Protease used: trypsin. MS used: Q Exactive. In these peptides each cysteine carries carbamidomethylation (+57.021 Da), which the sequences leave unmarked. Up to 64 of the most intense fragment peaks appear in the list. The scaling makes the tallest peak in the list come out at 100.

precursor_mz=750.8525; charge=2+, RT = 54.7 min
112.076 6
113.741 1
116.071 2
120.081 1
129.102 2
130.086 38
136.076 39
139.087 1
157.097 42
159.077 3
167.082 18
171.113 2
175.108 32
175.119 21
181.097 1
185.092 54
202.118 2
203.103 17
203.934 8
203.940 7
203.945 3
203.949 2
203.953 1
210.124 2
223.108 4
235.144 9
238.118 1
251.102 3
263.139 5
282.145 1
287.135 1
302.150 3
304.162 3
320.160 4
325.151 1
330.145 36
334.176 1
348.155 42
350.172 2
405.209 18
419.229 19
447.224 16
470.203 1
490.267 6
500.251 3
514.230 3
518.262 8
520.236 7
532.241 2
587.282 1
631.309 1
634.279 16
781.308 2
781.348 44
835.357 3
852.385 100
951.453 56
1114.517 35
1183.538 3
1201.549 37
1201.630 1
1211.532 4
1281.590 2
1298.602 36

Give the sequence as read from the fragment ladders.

The 2+ precursor ion, m/z 750.8525, has neutral mass 1499.690 Da.

y series | from C-terminus | start H2O + H+ (19.018):
y1 175.119: +156.101 = R
y2 304.162: +129.043 = E
y3 405.209: +101.047 = T
y4 520.236: +115.027 = D
y5 634.279: +114.043 = N
y6 781.348: +147.069 = F
y7 852.385: +71.037 = A
y8 951.453: +99.068 = V
y9 1114.517: +163.064 = Y
y10 1201.549: +87.032 = S
y11 1298.602: +97.053 = P
Delta (MH+ - last y): 202.10 = tentatively A + M, or T + T, order unknown

That gives (202.10 Da)PSYVAFNDTER; these steps do not settle the rest.

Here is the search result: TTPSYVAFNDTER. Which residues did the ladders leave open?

Gap 202.10 -> TT (202.095)
Peptide mass: 1499.689 Da (calculated).

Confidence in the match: 0.99
Peak annotations: 175.119 = y1, 304.162 = y2, 405.209 = y3, 520.236 = y4, 634.279 = y5, 781.348 = y6, 852.385 = y7, 951.453 = y8, 1114.517 = y9, 1201.549 = y10, 1298.602 = y11, 203.103 = b2, 287.135 = y2-NH3, 835.357 = y7-NH3, 1183.538 = y10-H2O, 185.092 = b2-H2O, 282.145 = b3-H2O, 532.241 = b5-H2O, 631.309 = b6-H2O, 175.108 = a2, 171.113 = internal-VA, 223.108 = internal-SY-CO, 235.144 = internal-YV-CO, 251.102 = internal-SY, 263.139 = internal-YV, 330.145 = internal-PSY-H2O, 334.176 = internal-YVA, 348.155 = internal-PSY, 350.172 = internal-SYV, 447.224 = internal-PSYV, 518.262 = internal-PSYVA, 120.081 = immonium F, 136.076 = immonium Y